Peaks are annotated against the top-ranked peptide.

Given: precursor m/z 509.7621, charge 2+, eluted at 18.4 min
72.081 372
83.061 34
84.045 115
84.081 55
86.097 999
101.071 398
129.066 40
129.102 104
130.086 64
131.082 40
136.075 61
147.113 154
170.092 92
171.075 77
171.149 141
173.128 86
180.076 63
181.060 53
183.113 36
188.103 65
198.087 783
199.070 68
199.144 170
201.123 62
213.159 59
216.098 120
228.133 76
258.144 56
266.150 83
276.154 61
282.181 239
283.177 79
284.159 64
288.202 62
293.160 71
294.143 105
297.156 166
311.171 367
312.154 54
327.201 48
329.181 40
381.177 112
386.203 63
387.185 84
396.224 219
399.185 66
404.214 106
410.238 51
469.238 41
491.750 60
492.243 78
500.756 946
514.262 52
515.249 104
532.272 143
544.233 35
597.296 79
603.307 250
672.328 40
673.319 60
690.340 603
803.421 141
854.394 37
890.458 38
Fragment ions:
147.113 → y1 +K
276.154 → y2 +E
404.214 → y3 +Q
603.307 → y5 +QA
690.340 → y6 +S
803.421 → y7 +L
890.458 → y8 +S
216.098 → b2 +QS
329.181 → b3 +L
129.102 → y1-H2O
130.086 → y1-NH3
258.144 → y2-H2O
386.203 → y3-H2O
387.185 → y3-NH3
672.328 → y6-H2O
673.319 → y6-NH3
198.087 → b2-H2O
199.070 → b2-NH3
311.171 → b3-H2O
312.154 → b3-NH3
399.185 → b4-NH3
597.296 → b6-H2O
854.394 → b8-H2O
101.071 → a1
188.103 → a2
500.756 → precursor-H2O²⁺
173.128 → SL-CO internal
183.113 → SL-H2O internal
201.123 → SL internal
84.045 → E-H2O immonium
84.081 → K-NH3 immonium
86.097 → L/I immonium
Peptide call: QSLSQAQEK
Confidence: 0.75
Alternative assignments: something unlisted (prob. 0.25)
Neutral mass: 1017.510 Da

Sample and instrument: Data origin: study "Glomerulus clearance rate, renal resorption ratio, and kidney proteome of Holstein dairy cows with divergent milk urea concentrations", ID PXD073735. Biological source: Bos taurus. Recorded for this sample: strain: German Holstein; material: kidney cortex and medulla; medium: total mixed ration, 15% crude protein. Digest: trypsin. What were the spectra measured on? Q Exactive HF.